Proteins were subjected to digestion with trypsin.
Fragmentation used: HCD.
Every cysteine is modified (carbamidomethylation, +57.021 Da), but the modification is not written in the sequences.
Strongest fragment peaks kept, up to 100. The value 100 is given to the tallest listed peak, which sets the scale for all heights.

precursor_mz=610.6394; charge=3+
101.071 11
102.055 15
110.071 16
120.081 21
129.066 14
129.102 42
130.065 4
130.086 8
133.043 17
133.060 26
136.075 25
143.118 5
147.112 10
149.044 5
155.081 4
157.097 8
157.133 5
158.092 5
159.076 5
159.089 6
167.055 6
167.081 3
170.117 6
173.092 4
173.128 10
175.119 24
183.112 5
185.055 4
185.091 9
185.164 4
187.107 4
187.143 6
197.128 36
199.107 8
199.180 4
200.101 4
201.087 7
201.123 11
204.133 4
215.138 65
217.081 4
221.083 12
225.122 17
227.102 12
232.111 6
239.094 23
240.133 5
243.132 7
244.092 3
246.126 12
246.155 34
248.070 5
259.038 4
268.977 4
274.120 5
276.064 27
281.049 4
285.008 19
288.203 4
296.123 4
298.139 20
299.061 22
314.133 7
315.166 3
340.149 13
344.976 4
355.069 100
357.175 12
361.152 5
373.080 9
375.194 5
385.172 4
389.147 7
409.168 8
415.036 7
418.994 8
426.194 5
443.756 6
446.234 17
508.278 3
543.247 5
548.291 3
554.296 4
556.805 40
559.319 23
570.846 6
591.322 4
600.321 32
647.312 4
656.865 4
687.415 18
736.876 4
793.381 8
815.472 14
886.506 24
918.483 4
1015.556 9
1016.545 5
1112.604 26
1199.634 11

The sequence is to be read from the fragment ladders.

For the precursor at m/z 610.6394 in charge state 3+, the neutral mass is 1828.896 Da.

Reading the y ions from the C-terminus, with water plus a proton (19.018) as the start:
y1 175.119: +156.101 = R
y2 246.155: +71.036 = A
y3 375.194: +129.039 = E
y4 446.234: +71.040 = A
y5 559.319: +113.085 = L/I
y6 687.415: +128.096 = K
y7 815.472: +128.057 = Q
y8 886.506: +71.034 = A
y9 1015.556: +129.050 = E
y10 1112.604: +97.048 = P
y11 1199.634: +87.030 = S
Remainder from the last y ion to MH+: 630.27 = a gap, not read here

So far the sequence reads <gap 630.27>SPEAQKLAEAR, with masses in place of the unread parts. I and L are not distinguished.

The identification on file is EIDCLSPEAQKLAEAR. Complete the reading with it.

EIDC[Carbamidomethyl]L weighs 630.268, for the gap of 630.27.
The whole peptide comes to 1828.899 Da, against 1828.896 measured.

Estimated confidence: 99%
Ion assignments: [(101.071, "Q immonium"), (102.055, "a1"), (133.043, "C(cam) immonium"), (158.092, "y1-NH3"), (175.119, "y1"), (215.138, "a2"), (225.122, "b2-H2O"), (243.132, "b2"), (246.155, "y2"), (296.123, "int(SPE-H2O)"), (298.139, "int(PEA)"), (314.133, "int(SPE)"), (340.149, "b3-H2O"), (361.152, "int(CLS)"), (375.194, "y3"), (385.172, "int(SPEA)"), (389.147, "int(IDC)"), (443.756, "y8 2+"), (446.234, "y4"), (508.278, "y9 2+"), (548.291, "y10-NH3 2+"), (554.296, "int(PEAQK)"), (556.805, "y10 2+"), (559.319, "y5"), (591.322, "y11-H2O 2+"), (600.321, "y11 2+"), (656.865, "y12 2+"), (687.415, "y6"), (736.876, "y13 2+"), (815.472, "y7"), (886.506, "y8"), (1015.556, "y9"), (1112.604, "y10"), (1199.634, "y11")]